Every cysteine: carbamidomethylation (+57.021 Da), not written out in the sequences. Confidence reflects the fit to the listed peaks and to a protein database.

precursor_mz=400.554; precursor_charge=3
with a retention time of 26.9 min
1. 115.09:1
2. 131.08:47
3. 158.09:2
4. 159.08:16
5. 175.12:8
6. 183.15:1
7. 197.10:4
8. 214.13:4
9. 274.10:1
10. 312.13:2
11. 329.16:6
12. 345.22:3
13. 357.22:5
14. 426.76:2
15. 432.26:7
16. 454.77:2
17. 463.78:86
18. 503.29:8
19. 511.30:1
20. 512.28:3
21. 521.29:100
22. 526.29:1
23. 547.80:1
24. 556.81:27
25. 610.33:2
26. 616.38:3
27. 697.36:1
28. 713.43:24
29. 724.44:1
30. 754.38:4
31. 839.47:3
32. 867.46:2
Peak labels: y1 = 175.12, y3 = 345.22, y4 = 432.26, y5 = 503.29, y6 = 616.38, y7 = 713.43, y7(2+) = 357.22, y9(2+) = 463.78, y10(2+) = 521.29, y11(2+) = 556.81, b2 = 159.08, b3 = 274.10, b7 = 697.36, y1-17 = 158.09, y8-17(2+) = 426.76, y9-18(2+) = 454.77, y10-18(2+) = 512.28, y11-18(2+) = 547.80, a2 = 131.08, int(GR) = 214.13, int(N(deam)GR) = 329.16
Sequence: SAN(deam)GRPLASGIR
Estimated confidence: 99%
Share of listed intensity explained: 94%
Backbone bonds with an ion: 9 of 11
From protein: Metastasis-associated protein MTA2 (MTA2, O94776)
Protein positions: 573-584
Species: Homo sapiens
Precursor neutral mass: 1198.640 Da
Order taken from the database: G4-R5, G10-I11

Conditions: This one is from Homo sapiens. Peptides were fragmented with HCD.